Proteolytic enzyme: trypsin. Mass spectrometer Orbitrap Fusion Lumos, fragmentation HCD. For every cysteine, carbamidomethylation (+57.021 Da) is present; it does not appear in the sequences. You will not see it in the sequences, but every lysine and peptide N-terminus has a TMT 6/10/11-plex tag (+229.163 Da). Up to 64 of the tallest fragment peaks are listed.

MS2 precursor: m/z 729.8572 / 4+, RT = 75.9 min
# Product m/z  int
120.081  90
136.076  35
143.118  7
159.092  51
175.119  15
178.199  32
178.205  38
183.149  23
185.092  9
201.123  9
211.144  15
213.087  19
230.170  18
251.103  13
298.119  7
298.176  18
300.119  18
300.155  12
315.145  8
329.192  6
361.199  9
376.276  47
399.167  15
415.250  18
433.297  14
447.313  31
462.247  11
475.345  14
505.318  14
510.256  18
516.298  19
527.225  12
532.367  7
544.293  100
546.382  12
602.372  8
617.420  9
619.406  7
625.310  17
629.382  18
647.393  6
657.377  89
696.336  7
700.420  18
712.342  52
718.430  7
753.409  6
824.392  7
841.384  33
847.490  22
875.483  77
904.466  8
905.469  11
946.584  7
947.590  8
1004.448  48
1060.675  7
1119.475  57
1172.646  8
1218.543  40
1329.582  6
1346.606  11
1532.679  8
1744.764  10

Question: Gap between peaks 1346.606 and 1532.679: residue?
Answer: For a gap of 186.073, the match is tryptophan (W), with residue mass 186.079.

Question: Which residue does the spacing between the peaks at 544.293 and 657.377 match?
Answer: The observed gap, 113.084, agrees with the residue mass of leucine or isoleucine (L/I), 113.084.

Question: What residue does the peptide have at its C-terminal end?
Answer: Arginine, i.e. R.

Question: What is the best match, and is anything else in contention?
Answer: GQELAFPLSPDWQVDYESYTWR
Estimated confidence: 99%

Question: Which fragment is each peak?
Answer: 120.081 -> imm. F | 136.076 -> imm. Y | 159.092 -> imm. W | 175.119 -> y_1 | 183.149 -> internal-PL-CO | 185.092 -> internal-SP | 201.123 -> internal-LS | 211.144 -> internal-PL | 213.087 -> internal-PD | 230.170 -> intact tag | 251.103 -> internal-SY | 298.176 -> internal-PLS | 300.119 -> internal-SPD | 315.145 -> internal-WQ | 361.199 -> y_2 | 399.167 -> internal-PDW | 415.250 -> b_2 | 462.247 -> y_3 | 510.256 -> internal-PLSPD | 516.298 -> a_3 | 527.225 -> internal-PDWQ | 544.293 -> b_3 | 625.310 -> y_4 | 629.382 -> a_4 | 657.377 -> b_4 | 696.336 -> internal-PLSPDW | 712.342 -> y_5 | 841.384 -> y_6 | 847.490 -> a_6 | 875.483 -> b_6 | 1004.448 -> y_7 | 1119.475 -> y_8 | 1172.646 -> b_9 | 1218.543 -> y_9 | 1329.582 -> y_10-NH3 | 1346.606 -> y_10 | 1532.679 -> y_11 | 1744.764 -> y_13

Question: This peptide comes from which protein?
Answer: Elongation factor 1-gamma (Eef1g, Q9D8N0), residues 379 to 400.

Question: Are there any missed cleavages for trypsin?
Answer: The peptide contains none.

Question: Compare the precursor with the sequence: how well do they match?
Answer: The calculated m/z equals 729.8565; accordingly, the error equals +1.0 ppm.